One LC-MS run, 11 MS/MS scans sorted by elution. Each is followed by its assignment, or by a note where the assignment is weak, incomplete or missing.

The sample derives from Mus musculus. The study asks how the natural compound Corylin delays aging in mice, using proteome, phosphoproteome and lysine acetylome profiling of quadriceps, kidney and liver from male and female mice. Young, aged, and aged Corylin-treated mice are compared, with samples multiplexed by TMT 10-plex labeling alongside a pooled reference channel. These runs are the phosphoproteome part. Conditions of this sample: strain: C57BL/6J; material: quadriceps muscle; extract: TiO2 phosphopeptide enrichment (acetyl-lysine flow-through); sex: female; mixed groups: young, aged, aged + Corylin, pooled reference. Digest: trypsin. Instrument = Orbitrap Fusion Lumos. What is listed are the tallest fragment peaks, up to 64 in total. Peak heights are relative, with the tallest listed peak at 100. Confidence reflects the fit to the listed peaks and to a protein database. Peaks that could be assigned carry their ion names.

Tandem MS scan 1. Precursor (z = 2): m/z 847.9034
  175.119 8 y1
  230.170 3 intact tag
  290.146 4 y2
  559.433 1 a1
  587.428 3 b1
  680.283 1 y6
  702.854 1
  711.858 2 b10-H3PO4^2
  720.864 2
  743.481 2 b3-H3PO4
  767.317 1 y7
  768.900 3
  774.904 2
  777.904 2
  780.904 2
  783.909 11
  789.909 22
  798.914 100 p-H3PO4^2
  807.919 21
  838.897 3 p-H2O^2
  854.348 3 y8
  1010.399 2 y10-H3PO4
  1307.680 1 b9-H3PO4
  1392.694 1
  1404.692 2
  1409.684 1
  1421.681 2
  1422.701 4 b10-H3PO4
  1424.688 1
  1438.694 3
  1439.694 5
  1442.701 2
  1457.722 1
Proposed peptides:
1) (tmt)-K(tmt)SS(ph)SSSSSEDR (0.50)
2) (tmt)-K(tmt)S(ph)SSSSSSEDR (0.45)

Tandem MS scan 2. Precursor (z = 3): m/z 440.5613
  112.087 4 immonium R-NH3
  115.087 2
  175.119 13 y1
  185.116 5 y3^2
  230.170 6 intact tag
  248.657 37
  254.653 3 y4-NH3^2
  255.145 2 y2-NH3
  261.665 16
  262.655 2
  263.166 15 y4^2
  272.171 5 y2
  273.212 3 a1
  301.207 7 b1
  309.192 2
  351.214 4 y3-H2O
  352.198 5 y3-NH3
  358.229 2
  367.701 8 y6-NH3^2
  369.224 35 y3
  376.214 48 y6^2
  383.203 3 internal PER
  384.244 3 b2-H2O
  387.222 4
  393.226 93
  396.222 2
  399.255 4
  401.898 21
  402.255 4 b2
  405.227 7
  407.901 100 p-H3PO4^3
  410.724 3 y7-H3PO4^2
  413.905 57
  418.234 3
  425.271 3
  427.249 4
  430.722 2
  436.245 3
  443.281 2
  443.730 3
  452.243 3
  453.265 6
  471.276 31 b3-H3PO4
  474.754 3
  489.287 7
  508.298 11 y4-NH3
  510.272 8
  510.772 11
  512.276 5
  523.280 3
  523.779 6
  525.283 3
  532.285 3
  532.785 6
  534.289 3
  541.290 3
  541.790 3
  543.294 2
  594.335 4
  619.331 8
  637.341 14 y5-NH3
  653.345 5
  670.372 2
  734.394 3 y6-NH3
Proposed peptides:
1) (tmt)-ATS(ph)PERPPR (0.99)
Calculated monoisotopic mass: 1318.6598 Da
Explained intensity: 48%
Stretches of unproven order: P4-E5

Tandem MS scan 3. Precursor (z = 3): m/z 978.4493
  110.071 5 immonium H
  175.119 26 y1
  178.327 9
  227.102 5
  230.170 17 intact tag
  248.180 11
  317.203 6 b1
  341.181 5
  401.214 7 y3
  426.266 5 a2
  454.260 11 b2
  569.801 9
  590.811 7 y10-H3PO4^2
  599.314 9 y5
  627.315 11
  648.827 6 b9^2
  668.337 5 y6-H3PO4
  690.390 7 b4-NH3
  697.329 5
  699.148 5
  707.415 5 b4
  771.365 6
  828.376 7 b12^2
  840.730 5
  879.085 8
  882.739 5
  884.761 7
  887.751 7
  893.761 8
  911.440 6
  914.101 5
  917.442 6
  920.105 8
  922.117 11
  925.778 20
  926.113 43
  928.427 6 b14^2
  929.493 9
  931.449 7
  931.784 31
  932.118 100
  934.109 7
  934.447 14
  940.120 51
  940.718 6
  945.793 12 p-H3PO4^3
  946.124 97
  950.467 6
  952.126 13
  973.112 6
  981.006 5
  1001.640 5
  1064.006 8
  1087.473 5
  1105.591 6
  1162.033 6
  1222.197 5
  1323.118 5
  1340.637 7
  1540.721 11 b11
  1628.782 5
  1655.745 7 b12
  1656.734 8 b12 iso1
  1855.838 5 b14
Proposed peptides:
1) (tmt)-SHPRPAEEYEDDAERRS(ph)PTPER (0.95)
Calculated monoisotopic mass: 2932.3304 Da
Explained intensity: 22%
Stretches of unproven order: P3-R4, P5-Y9, E10-D11, A13-E14, R15-S17, P18-T19, P20-E21

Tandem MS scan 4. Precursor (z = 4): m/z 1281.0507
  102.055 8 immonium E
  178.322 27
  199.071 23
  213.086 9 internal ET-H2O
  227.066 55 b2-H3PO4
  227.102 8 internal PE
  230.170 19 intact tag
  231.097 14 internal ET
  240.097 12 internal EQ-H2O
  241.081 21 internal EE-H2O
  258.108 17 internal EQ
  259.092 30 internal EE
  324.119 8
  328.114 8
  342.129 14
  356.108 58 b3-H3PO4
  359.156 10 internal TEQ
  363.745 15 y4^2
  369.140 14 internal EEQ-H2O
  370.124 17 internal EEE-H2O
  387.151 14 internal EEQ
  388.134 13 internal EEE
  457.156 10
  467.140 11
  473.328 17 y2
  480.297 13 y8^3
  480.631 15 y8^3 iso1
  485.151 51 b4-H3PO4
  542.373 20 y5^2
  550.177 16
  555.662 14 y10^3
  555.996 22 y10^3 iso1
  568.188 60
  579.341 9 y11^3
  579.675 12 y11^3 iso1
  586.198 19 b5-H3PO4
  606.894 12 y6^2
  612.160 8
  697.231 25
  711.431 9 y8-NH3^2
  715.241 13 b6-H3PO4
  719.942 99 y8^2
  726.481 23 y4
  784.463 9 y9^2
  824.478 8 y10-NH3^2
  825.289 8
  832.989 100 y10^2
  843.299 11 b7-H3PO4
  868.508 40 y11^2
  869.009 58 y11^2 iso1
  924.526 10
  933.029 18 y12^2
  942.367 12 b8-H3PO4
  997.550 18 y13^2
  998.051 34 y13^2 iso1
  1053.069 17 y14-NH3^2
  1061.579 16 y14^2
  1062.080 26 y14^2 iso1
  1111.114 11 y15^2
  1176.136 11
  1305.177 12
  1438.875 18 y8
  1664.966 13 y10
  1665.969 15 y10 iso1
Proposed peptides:
1) (ac)-S(ph)DEETEQVEEQY(ph)EEEEEAQEEEVQEEAPEPEEK(tmt)PRPK(tmt) (0.99)
Calculated monoisotopic mass: 5120.1638 Da
Explained intensity: 82%
Stretches of unproven order: S1-E22, P30-E31, P34-R35, P36-K37

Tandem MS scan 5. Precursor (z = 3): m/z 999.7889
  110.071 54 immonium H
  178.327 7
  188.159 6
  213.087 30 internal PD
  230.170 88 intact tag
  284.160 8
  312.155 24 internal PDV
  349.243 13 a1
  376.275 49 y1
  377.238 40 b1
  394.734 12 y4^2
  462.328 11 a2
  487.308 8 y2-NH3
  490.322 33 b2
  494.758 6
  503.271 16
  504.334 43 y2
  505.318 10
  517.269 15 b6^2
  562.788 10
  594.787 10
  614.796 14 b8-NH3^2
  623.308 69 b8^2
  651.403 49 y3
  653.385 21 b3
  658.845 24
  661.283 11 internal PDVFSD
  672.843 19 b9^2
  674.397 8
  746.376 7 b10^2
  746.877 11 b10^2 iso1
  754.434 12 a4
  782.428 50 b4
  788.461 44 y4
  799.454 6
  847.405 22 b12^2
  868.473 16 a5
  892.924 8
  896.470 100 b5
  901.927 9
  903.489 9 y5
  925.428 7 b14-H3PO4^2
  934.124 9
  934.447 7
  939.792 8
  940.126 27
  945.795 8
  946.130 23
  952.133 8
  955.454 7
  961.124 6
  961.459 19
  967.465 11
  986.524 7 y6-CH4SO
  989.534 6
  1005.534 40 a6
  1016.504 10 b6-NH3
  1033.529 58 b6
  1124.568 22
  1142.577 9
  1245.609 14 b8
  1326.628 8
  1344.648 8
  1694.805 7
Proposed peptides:
1) (tmt)-FIYENHPDVFSDS(ph)SM(ox)DHFQK(tmt) (0.50)
2) (tmt)-FIYENHPDVFSDSS(ph)M(ox)DHFQK(tmt) (0.45)

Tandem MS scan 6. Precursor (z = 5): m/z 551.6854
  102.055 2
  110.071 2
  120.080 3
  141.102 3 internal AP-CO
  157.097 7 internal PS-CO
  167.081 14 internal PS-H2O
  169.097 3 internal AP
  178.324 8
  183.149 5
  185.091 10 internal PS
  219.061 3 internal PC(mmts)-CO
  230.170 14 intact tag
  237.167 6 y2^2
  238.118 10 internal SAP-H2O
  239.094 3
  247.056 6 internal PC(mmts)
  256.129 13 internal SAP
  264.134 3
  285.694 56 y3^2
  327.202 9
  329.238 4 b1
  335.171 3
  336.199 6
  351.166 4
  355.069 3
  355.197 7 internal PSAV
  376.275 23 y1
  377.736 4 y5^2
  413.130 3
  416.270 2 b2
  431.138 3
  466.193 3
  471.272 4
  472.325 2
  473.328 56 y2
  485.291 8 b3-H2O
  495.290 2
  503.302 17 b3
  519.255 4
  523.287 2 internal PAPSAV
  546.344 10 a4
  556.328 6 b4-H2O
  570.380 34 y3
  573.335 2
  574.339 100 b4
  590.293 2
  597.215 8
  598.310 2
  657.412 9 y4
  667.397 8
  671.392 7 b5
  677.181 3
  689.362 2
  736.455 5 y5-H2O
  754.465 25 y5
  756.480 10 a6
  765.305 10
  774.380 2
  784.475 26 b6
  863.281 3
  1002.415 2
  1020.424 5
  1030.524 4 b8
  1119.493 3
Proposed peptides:
1) (tmt)-VSSAPIPC(mmts)PS(ph)PSPAPSAVPSPPK(tmt) (0.40)
2) (tmt)-VSSAPIPC(mmts)PSPS(ph)PAPSAVPSPPK(tmt) (0.40)
3) (tmt)-VSSAPIPC(mmts)PSPSPAPS(ph)AVPSPPK(tmt) (0.15)

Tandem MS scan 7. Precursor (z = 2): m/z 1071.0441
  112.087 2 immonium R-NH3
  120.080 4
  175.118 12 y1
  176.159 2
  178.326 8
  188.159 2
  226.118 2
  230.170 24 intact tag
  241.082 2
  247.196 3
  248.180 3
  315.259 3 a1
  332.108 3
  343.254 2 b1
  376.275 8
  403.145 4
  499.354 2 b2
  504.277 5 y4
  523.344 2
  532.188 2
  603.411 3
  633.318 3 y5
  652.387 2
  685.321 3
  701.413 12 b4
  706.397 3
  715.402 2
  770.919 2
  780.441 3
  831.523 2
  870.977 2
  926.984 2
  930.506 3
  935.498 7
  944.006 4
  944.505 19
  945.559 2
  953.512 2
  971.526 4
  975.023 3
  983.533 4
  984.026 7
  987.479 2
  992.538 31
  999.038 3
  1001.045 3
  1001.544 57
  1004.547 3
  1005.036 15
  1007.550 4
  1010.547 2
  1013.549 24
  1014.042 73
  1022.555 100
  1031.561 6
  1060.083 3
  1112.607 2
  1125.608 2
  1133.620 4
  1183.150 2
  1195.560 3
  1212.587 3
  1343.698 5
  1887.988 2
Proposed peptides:
1) (tmt)-LRSDLS(ph)RELEEISER (0.75)
2) (tmt)-LRS(ph)DLSRELEEISER (0.15)

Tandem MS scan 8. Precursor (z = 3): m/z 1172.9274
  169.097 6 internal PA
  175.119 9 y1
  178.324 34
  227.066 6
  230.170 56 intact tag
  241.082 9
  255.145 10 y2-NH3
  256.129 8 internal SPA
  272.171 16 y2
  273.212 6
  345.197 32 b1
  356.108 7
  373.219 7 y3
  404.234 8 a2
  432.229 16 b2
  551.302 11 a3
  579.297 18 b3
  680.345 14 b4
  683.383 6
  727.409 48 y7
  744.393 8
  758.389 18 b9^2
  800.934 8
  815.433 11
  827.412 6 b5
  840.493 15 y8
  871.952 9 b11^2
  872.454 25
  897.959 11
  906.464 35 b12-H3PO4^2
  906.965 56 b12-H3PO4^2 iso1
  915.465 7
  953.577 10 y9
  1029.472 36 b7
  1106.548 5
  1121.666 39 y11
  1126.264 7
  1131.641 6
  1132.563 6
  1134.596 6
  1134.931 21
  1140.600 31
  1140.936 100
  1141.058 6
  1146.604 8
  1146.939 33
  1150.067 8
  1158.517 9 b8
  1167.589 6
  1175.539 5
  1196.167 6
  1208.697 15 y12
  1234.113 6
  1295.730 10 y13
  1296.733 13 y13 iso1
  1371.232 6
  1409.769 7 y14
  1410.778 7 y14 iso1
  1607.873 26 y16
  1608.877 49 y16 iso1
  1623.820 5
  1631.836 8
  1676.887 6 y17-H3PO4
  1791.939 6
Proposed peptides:
1) (tmt)-DSFTFSDEK(tmt)LNS(ph)PTNSSPALLPSAVTPR (0.99)
Calculated monoisotopic mass: 3515.7591 Da
Explained intensity: 60%
Stretches of unproven order: S6-D7, L10-N11, P13-T14, P18-A19, P22-V25

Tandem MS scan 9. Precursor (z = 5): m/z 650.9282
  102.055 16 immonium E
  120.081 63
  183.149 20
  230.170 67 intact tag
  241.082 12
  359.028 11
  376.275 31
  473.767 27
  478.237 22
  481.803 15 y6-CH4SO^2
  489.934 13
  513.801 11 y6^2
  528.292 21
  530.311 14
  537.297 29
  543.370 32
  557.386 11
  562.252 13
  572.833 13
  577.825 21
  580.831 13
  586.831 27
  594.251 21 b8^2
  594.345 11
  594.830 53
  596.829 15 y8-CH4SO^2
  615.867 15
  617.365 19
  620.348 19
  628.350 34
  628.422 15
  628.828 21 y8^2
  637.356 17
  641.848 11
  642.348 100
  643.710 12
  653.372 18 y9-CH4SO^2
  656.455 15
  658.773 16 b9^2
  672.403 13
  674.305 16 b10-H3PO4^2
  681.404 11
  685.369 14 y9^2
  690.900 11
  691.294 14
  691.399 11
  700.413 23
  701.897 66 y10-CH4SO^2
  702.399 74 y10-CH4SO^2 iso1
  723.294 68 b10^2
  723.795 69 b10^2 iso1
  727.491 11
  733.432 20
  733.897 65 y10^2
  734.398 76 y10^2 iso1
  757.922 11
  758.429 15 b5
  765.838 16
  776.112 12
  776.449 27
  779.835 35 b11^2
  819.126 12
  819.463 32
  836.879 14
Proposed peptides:
1) (tmt)-RSLGDM(ox)S(ph)DEELLLPIDDYLAM(ox)K(tmt)R (0.85)
Calculated monoisotopic mass: 3249.6068 Da
Explained intensity: 42%
Stretches of unproven order: R1-D5, M6-D8, Y18-R23

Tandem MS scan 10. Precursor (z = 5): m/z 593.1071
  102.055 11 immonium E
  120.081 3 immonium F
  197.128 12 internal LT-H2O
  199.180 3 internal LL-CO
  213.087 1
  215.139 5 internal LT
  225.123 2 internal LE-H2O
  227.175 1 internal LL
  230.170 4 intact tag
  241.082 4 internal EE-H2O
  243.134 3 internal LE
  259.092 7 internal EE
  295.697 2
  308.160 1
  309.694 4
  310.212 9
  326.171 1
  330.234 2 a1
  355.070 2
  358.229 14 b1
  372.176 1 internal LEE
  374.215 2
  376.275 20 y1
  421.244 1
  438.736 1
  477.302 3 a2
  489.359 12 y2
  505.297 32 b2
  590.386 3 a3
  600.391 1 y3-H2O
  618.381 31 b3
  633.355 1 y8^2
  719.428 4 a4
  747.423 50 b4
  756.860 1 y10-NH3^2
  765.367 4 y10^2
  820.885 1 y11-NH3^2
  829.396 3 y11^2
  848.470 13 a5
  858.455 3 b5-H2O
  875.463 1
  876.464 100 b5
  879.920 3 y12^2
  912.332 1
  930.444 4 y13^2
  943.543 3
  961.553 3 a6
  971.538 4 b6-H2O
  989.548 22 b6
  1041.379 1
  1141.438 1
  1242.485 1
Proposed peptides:
1) (tmt)-QFLEELLTTQC(mmts)DRFSQEEIK(tmt) (0.99)
Calculated monoisotopic mass: 2960.5029 Da
Explained intensity: 92%
Stretches of unproven order: C11-D12, R13-E18

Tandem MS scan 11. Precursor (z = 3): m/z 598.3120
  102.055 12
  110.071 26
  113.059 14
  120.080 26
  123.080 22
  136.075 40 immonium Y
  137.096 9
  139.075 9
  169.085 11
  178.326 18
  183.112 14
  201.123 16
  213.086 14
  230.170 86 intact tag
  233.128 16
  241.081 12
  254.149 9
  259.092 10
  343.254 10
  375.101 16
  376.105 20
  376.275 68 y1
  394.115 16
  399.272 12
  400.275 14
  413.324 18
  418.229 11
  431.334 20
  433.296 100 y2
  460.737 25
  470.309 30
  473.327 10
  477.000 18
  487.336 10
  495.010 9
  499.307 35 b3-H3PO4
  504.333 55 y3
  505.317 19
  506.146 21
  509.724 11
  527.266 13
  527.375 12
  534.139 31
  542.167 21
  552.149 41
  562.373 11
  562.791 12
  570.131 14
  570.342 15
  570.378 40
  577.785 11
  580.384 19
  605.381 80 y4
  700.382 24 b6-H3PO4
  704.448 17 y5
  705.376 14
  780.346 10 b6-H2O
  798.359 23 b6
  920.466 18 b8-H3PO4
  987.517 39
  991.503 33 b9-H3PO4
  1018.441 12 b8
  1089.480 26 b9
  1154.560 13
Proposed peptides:
1) (tmt)-SLS(ph)GSGYGAVTAGK(tmt) (0.65)
2) (tmt)-S(ph)LSGSGYGAVTAGK(tmt) (0.25)
3) (tmt)-SLSGS(ph)GYGAVTAGK(tmt) (0.05)